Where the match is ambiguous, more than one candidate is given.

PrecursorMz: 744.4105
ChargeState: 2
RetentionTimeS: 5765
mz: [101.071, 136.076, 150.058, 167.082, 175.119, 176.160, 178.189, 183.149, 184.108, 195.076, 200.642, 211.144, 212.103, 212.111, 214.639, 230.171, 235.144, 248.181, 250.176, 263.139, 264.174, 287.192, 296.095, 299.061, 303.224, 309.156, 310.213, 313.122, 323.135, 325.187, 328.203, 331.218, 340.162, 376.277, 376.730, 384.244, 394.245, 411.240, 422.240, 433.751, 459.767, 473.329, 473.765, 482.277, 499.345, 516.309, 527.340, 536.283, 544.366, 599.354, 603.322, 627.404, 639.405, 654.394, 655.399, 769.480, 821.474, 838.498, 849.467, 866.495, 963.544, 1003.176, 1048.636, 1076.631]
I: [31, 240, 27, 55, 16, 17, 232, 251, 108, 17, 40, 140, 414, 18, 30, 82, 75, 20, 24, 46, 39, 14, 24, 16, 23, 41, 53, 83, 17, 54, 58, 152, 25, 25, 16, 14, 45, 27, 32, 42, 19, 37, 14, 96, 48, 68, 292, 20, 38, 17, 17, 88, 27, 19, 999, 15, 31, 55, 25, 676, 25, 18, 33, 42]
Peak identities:
150.058 → y1
313.122 → y2
331.218 → b1
527.340 → b3
655.399 → b4
866.495 → b6
963.544 → b7
1076.631 → b8
849.467 → b6-NH3
303.224 → a1
499.345 → a3
627.404 → a4
838.498 → a6
1048.636 → a8
183.149 → int(PI-CO)
184.108 → int(PN-CO)
211.144 → int(PI)
212.103 → int(PN)
235.144 → int(VY-CO)
263.139 → int(VY)
309.156 → int(PNP)
310.213 → int(PIV)
325.187 → int(PVQ)
340.162 → int(QPN)
422.240 → int(PVQP)
536.283 → int(PVQPN)
101.071 → Q immonium
136.076 → Y immonium
230.171 → intact tag
Match: (+229.16)-TPVQPNPIVYM - high
PTMs: a TMT 6/10/11-plex tag on the N-terminus | Formula: C66[13C]4H111N14[15N]O18S | Precursor mass error: +0.5 ppm | Explained intensity: 77% | Bonds covered: 8 of 10 | Source protein: NADH dehydrogenase [ubiquinone] 1 beta subcomplex subunit 10 (NDUFB10, O96000) | Protein positions: 17-27 | Taxon: Homo sapiens

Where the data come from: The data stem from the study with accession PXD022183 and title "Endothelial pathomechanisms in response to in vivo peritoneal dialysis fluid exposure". The sample analysed here came from Homo sapiens. The proteins underwent trypsin digestion. Instrument: Q Exactive, HCD.